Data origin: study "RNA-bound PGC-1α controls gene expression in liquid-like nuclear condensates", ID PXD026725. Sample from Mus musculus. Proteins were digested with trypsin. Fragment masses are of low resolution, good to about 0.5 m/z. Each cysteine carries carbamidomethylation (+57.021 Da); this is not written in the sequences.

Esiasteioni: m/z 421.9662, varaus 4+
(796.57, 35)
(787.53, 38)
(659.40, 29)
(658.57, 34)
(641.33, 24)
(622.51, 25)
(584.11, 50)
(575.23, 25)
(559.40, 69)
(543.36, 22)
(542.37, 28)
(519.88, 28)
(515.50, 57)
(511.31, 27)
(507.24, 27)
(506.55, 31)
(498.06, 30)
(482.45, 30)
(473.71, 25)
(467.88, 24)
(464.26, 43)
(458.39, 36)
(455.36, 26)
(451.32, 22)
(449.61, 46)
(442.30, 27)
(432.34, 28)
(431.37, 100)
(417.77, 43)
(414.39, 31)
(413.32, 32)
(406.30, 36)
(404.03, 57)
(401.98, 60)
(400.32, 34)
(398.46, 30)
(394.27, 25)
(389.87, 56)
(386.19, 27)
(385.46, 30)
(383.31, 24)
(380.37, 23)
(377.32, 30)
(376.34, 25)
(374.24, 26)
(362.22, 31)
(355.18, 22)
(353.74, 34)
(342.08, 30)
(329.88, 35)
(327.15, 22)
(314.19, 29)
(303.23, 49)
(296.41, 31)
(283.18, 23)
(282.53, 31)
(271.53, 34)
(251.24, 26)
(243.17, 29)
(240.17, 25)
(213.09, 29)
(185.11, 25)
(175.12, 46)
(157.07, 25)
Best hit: M(ox)EELHNQEVQKRK (confidence 99%)
PTMs: oxidation on M1; Precursor error: -0.3 ppm; Intensity explained: 30%; Bonds covered: 8 of 12; Order not fixed by the main ion series: M1-L4, R12-K13
Marked peaks: 303.23 = y2, 389.87 = y9+++, 394.27 = y6++, 413.32 = y3-H2O, 417.77 = precursor-H2O++++, 431.37 = y3, 432.34 = y3 13C, 458.39 = y7++, 515.50 = y8++, 542.37 = y4-NH3, 559.40 = y4, 584.11 = y9++, 658.57 = y5, 787.53 = y6